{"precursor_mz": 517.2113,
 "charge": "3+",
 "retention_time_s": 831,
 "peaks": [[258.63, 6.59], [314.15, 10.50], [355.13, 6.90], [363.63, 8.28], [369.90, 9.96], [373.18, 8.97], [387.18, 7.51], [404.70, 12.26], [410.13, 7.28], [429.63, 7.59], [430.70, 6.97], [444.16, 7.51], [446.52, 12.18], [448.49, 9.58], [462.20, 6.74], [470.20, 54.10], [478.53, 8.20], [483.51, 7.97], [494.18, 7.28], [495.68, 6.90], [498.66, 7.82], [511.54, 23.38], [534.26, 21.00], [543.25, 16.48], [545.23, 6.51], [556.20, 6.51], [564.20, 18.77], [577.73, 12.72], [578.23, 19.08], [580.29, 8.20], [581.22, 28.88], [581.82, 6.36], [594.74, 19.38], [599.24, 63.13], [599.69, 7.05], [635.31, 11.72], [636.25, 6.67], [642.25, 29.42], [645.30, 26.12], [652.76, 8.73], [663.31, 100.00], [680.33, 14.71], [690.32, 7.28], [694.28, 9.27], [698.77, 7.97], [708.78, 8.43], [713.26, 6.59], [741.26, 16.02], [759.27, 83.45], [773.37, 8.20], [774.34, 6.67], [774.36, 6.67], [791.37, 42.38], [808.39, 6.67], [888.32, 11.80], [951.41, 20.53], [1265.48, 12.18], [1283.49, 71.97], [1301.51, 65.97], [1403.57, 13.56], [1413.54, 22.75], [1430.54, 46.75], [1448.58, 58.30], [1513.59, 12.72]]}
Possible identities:
- TFREEQC(cam)EAHNE (0.99)
Modified residues: carbamidomethylation on C7
Explained intensity: 61%
Source protein: A disintegrin and metalloproteinase with thrombospondin motifs 1 (Adamts1, P97857)
Location: 621-632
Taxon: Mus musculus
Measured neutral mass: 1548.612 Da
Ions assigned:
b4-H2O(2+)	258.63
b6-H2O(2+)	387.18
y7(2+)	444.16
y4	470.20
prec-NH3(3+)	511.54
b4	534.26
internal-REEQ	543.25
y5-H2O	581.22
y5	599.24
a5	635.31
b10-NH3(2+)	636.25
y10-H2O(2+)	642.25
b5-H2O	645.30
b5	663.31
y6-H2O	741.26
y6	759.27
b6-NH3	774.34
b6	791.37
y10-H2O	1283.49
y10	1301.51
y11	1448.58

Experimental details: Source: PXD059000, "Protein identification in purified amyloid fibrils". Species of origin: Mus musculus. Sample details: health: AL amyloidosis; material: heart; extract: purified amyloid fibrils. The digest was prepared with trypsin. Measured on timsTOF Pro 2.